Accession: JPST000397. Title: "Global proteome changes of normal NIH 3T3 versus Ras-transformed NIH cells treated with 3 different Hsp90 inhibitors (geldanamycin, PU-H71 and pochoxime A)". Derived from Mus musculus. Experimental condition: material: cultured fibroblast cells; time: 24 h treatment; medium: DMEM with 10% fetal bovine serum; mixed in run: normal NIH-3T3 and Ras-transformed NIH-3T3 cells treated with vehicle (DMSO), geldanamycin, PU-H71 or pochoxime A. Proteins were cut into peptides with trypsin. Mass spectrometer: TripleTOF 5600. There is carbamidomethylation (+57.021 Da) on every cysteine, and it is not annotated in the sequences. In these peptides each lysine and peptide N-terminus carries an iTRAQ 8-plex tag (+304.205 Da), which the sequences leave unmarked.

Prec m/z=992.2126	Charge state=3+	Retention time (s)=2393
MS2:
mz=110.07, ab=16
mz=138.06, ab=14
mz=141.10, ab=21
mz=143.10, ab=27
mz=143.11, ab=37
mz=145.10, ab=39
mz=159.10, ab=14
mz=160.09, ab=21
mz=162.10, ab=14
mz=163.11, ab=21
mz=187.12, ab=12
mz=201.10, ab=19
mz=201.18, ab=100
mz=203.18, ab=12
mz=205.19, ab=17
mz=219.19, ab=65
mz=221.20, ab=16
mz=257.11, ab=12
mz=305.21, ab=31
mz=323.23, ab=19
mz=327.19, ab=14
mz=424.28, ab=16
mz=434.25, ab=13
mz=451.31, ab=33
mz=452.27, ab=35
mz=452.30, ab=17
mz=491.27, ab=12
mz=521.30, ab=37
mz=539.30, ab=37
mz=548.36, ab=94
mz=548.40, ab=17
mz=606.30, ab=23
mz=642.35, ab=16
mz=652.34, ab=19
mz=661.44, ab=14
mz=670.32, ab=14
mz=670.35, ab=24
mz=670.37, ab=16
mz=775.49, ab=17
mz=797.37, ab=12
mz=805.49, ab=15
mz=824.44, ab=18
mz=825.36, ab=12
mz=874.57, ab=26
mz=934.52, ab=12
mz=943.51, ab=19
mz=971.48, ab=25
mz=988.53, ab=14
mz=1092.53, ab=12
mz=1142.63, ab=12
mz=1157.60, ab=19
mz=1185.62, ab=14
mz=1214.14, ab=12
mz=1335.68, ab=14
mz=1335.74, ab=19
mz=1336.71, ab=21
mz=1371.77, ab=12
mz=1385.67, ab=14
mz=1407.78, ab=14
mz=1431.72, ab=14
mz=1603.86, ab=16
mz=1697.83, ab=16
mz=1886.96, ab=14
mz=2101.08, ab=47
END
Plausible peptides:
1. FSMPGFKAEGPEVDVNLPK	99%
Calculated mass: 2973.6402 Da
Precursor error: -8.1 ppm
Matched intensity: 40%
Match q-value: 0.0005
Protein's organism: Mus musculus
Stretches of unproven order: P4-G5, K7-E9, G10-E12, V13-D14
Peaks accounted for:
m/z 451.31: y(1)
m/z 548.36: y(2)
m/z 661.44: y(3)
m/z 775.49: y(4)
m/z 874.57: y(5)
m/z 1371.77: y(10)
m/z 452.27: b(1)
m/z 539.30: b(2)
m/z 670.35: b(3)
m/z 824.44: b(5)
m/z 971.48: b(6)
m/z 1603.86: b(9)
m/z 1886.96: b(12)
m/z 2101.08: b(14)
m/z 1157.60: b(16)^2
m/z 1214.14: b(17)^2
m/z 521.30: b(2)-H2O
m/z 652.34: b(3)-H2O
m/z 424.28: a(1)
m/z 642.35: a(3)
m/z 934.52: int(PGFKAE)
m/z 305.21: intact tag